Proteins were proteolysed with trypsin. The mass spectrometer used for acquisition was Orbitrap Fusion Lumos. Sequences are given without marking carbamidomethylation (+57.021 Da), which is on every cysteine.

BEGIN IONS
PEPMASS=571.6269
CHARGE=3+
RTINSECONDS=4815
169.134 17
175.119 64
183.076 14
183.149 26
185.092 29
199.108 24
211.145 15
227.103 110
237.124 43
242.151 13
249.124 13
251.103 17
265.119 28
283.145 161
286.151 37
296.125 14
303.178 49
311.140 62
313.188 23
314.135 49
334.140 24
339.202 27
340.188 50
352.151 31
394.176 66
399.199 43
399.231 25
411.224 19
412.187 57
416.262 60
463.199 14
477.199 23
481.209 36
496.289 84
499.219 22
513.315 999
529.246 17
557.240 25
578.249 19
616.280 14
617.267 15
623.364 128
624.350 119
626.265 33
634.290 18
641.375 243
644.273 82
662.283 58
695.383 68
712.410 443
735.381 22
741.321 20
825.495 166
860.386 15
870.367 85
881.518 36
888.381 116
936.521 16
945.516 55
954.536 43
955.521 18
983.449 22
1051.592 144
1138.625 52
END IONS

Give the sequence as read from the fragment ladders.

Precursor record: m/z 571.6269 | charge 3+ | neutral mass 1711.859 Da.

Here is the y series, read from the C-terminus and starting from water plus a proton (19.018):
y1 175.119: +156.101 = R
y2 303.178: +128.059 = Q
y3 416.262: +113.084 = L/I
y4 513.315: +97.053 = P
y5 641.375: +128.060 = Q
y6 712.410: +71.035 = A
y7 825.495: +113.085 = L/I
y8 954.536: +129.041 = E
y9 1051.592: +97.056 = P
y10 1138.625: +87.033 = S
End of the y ladder to MH+: 574.24 = unidentified residues

b series, read from the N-terminus, beginning at a proton (1.007):
b2 311.140: +310.133 = a mass that would fit F + Y
b3 412.187: +101.047 = T
b5 662.283: +250.096 = a mass that would fit S + Y
b7 888.381: +226.098 = a mass that would fit E + P

b 412.187 plus y 1138.625 differs from the neutral mass plus two protons by 163.06 = Y

Result: {310.133}TYSPELAQPLQR, incomplete where a mass is shown. Any L could be I.

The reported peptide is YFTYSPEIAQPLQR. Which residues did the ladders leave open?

- YF: calculated 310.132, observed 310.133
Calculated mass 1711.857 Da; observed 1711.859 Da.

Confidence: confident
Marked peaks:
mz,ion
513.315,y4
712.410,y6
641.375,y5
825.495,y7
283.145,a2
1051.592,y9
624.350,y5-NH3
888.381,b7
227.103,internal PE
870.367,b7-H2O
496.289,y4-NH3
644.273,b5-H2O
695.383,y6-NH3
394.176,b3-H2O
175.119,y1
311.140,b2
416.262,y3
662.283,b5
412.187,b3
1138.625,y10
340.188,internal PEI
303.178,y2
314.135,internal SPE
237.124,internal TY-CO
954.536,y8
286.151,y2-NH3
352.151,internal TYS
185.092,internal SP
265.119,internal TY
339.202,internal QPL
183.149,internal PL-CO
399.231,y3-NH3
557.240,b4-H2O
334.140,internal TYS-H2O
199.108,internal PE-CO
477.199,internal YSPE
313.188,internal IAQ
983.449,b8-H2O
499.219,internal FTYS
741.321,b6-H2O
411.224,internal PEIA
634.290,a5
251.103,internal YS
936.521,y8-H2O
860.386,a7
211.145,internal PL
296.125,internal SPE-H2O
249.124,internal FT
242.151,internal LQ